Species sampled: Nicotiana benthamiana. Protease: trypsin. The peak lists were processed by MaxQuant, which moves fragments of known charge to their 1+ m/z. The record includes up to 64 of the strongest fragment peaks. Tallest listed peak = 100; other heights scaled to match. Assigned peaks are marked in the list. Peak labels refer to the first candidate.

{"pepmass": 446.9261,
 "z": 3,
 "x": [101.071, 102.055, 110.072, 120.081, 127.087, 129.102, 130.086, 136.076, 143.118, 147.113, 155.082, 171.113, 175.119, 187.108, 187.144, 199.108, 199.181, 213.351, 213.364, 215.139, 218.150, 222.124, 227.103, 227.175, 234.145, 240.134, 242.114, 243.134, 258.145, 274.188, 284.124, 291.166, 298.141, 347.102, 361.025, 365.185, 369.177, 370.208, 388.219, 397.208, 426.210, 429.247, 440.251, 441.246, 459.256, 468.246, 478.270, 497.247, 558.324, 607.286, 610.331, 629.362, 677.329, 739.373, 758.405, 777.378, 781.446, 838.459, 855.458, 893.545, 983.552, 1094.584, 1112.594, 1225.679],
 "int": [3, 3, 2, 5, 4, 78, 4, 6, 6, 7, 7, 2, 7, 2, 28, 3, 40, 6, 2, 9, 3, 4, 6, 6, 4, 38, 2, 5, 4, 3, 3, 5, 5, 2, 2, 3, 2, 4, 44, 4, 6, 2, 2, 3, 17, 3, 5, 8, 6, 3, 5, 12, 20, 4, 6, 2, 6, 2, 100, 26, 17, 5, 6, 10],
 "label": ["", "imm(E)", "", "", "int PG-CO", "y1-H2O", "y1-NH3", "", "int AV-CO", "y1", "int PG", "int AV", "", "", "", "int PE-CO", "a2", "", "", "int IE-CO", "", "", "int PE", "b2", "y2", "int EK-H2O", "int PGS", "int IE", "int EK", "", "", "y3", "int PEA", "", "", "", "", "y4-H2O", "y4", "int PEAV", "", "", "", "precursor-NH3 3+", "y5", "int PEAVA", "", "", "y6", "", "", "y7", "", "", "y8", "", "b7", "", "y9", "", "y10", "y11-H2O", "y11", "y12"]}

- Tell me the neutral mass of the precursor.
  The m/z less the proton mass (1.00728), all multiplied by 3, is 1337.756 Da.

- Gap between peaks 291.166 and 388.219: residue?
  A residue mass of 97.053, that of proline (P), matches the observed gap of 97.053.

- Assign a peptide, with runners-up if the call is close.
  IIEKPEAVAPGSK
Certainty: 99%

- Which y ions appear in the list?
  y1, y2, y3, y4, y5, y6, y7, y8, y9, y10, y11 and y12.

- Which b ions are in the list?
  b2 and b7.